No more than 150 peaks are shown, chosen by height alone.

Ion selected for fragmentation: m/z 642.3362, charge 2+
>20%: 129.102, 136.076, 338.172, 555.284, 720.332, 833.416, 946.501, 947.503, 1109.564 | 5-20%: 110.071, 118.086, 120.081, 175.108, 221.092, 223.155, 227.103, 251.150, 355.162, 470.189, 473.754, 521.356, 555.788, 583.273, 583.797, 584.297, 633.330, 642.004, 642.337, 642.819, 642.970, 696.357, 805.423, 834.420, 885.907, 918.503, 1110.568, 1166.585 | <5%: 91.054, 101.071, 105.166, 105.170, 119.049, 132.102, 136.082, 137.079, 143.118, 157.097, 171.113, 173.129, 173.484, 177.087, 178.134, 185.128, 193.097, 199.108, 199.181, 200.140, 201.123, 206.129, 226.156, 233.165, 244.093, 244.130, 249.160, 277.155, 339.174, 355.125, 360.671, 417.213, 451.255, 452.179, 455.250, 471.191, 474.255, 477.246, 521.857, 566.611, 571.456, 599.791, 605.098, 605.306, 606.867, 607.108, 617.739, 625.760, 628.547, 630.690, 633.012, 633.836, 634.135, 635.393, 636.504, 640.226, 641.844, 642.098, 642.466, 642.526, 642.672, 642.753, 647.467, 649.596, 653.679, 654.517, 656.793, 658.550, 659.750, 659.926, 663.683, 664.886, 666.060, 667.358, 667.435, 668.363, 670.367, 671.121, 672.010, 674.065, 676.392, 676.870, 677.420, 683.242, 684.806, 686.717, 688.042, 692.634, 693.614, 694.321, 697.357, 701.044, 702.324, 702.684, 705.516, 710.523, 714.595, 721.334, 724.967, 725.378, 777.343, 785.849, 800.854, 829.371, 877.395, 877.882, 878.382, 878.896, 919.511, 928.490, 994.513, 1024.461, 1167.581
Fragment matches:
  118.086 y(1) +V
  175.108 y(2) +G
  338.172 y(3) +Y
  451.255 y(4) +I
  251.150 b(2) +HL
  477.246 b(4) +PE
  605.306 b(5) +Q
  720.332 b(6) +D
  360.671 b(6)++
  833.416 b(7) +L
  417.213 b(7)++
  946.501 b(8) +I
  473.754 b(8)++
  1109.564 b(9) +Y
  555.284 b(9)++
  1166.585 b(10) +G
  583.797 b(10)++
  157.097 y(2)-H2O
  702.324 b(6)-H2O
  928.490 b(8)-H2O
  223.155 a(2)
  805.423 a(7)
  918.503 a(8)
  633.330 precursor-H2O++
  642.337 precursor++
  193.097 YG-CO internal
  199.108 PE-CO internal
  221.092 YG internal
  227.103 PE internal
  244.093 QD internal
  249.160 IY-CO internal
  277.155 IY internal
  355.162 PEQ internal
  470.189 PEQD internal
  583.273 PEQDL internal
  696.357 PEQDLI internal
  101.071 immonium Q
  110.071 immonium H
  136.076 immonium Y
  137.079 immonium Y isotope
  339.174 y(3) isotope
  471.191 PEQD internal isotope
  474.255 b(8)++ isotope
  555.788 b(9)++ isotope
  584.297 b(10)++ isotope
  633.836 precursor-H2O++ isotope
  697.357 PEQDLI internal isotope
  721.334 b(6) isotope
  834.420 b(7) isotope
  919.511 a(8) isotope
  947.503 b(8) isotope
  1110.568 b(9) isotope
  1167.581 b(10) isotope
Ranked matches:
1. HLPEQDLIYGV, probability 99%
Modifications: none
Monoisotopic mass: 1282.6558 Da
Share of listed intensity explained: 71%
Bonds covered: 8 of 10
Protein match: Semaphorin-5B (SEMA5B, Q9P283)
Taxon: Homo sapiens
Precursor neutral mass: 1282.658 Da

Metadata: Sample species: Homo sapiens. Conditions of this sample: run type: fraction series; strain: SK-N-MC expressing HLA-A*02:01; material: cells; health: Ewing sarcoma; treatment: interferon gamma; dose: 100 IU/mL; time: 24 h; extract: HLA class I peptides (bb7.2 immunoprecipitation); fraction: 4. The workflow contained no protease digestion step. Run on Orbitrap Fusion, fragmented with HCD.